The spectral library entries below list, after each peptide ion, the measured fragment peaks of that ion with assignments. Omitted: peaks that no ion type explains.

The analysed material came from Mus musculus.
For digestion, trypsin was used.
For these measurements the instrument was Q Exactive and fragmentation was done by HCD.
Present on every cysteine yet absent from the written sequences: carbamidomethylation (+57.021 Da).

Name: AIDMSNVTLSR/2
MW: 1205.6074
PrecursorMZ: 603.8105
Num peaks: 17
86.10 999 imm L/I
87.06 49 imm N
88.04 37 imm D
104.05 131 imm M
157.13 603 a2
175.12 263 y1
185.13 239 b2
262.15 46 y2
300.16 214 b3
476.29 77 y4
502.74 34 y9-H2O 2+
575.35 42 y5
689.39 64 y6
776.43 169 y7
907.46 107 y8
1004.47 70 y9-H2O
1022.50 275 y9
Estimated probability: 0.99